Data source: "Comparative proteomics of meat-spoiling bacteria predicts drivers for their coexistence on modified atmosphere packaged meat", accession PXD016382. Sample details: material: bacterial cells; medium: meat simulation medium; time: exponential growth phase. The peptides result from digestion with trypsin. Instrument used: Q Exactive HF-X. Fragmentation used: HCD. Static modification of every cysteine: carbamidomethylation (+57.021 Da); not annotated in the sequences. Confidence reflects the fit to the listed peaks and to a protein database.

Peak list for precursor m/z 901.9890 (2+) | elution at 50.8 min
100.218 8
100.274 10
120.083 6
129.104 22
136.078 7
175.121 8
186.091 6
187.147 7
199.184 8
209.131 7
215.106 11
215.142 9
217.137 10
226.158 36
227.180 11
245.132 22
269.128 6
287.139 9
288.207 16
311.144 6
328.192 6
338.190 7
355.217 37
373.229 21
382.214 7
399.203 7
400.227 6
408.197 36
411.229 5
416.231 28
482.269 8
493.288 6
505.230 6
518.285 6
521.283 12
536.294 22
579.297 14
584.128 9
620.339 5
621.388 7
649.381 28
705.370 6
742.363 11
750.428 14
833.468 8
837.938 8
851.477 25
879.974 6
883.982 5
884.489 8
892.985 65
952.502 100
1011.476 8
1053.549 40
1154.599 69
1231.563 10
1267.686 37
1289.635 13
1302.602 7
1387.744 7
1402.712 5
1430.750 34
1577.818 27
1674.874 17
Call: KPFYLTTPIYYPSGR
How sure: 99%
Other possibilities: none
Chemical formula: C88H127N19O22
Bond coverage: 11 of 14
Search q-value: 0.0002
Source protein: Methionine--tRNA ligase (metS, A0A1D2KGM5)
Protein positions: 6-20
Taxon: Brochothrix thermosphacta
Measured neutral mass: 1801.963 Da
Peaks accounted for:
m/z 952.502: y8
m/z 1154.599: y10
m/z 892.985: precursor-H2O++
m/z 1053.549: y9
m/z 1267.686: y11
m/z 355.217: b3-H2O
m/z 408.197: PFY internal
m/z 226.158: b2
m/z 1430.750: y12
m/z 649.381: b5
m/z 416.231: y4
m/z 1577.818: y13
m/z 851.477: b7
m/z 536.294: b4
m/z 245.132: PF internal
m/z 373.229: b3
m/z 1674.874: y14
m/z 579.297: y5
m/z 750.428: b6
m/z 521.283: PFYL internal
m/z 742.363: y6
m/z 217.137: PF-CO internal
m/z 215.142: LT internal
m/z 175.121: y1
m/z 833.468: b7-H2O
m/z 837.938: y14++
m/z 399.203: y4-NH3
m/z 1387.744: b11
m/z 136.078: imm Y
m/z 187.147: LT-CO internal
m/z 209.131: b2-NH3
m/z 621.388: a5
m/z 311.144: FY internal
m/z 518.285: b4-H2O
m/z 120.083: imm F